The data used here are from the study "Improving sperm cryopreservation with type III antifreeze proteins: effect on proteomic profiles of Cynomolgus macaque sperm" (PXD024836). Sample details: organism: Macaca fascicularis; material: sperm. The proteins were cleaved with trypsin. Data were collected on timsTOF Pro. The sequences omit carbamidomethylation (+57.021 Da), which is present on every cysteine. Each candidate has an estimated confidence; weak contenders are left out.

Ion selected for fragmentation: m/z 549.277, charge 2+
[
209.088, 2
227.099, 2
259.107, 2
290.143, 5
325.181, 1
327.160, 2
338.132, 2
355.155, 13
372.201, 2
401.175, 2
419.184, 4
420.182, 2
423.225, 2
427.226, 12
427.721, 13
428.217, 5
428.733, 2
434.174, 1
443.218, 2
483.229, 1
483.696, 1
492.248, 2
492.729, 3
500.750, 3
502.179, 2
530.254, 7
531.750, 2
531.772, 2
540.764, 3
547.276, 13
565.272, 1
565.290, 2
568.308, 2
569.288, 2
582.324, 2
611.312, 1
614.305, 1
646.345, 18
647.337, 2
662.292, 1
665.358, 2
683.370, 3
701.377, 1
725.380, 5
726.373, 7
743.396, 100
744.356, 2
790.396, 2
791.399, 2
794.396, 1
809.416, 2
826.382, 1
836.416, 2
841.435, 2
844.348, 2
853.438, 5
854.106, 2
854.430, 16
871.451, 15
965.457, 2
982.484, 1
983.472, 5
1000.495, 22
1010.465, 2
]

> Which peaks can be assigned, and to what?
290.143 -> y2 +DR; 419.184 -> y3 +E; 547.276 -> y4 +K; 646.345 -> y5 +V; 743.396 -> y6 +P; 372.201 -> y6++; 871.451 -> y7 +Q; 1000.495 -> y8 +E; 500.750 -> y8++; 227.099 -> b2 +PE; 355.155 -> b3 +Q; 401.175 -> y3-H2O; 530.254 -> y4-NH3; 725.380 -> y6-H2O; 726.373 -> y6-NH3; 853.438 -> y7-H2O; 854.430 -> y7-NH3; 427.226 -> y7-H2O++; 427.721 -> y7-NH3++; 982.484 -> y8-H2O; 983.472 -> y8-NH3; 209.088 -> b2-H2O; 338.132 -> b3-NH3; 790.396 -> b7-H2O; 327.160 -> a3; 540.764 -> precursor-NH3++; 325.181 -> int QPV; 569.288 -> int PVKED

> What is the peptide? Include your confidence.
1) PEQPVKEDR: secure

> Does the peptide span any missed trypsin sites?
missed=1; after K6.

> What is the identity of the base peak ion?
Ion y6 is the peak at m/z 743.396: the last 6 residues (PVKEDR), charge 1+.

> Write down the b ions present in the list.
b2 and b3.

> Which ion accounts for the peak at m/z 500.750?
The ion observed at m/z 500.750 is y8++. It represents the last 8 residues (EQPVKEDR), charge 2+.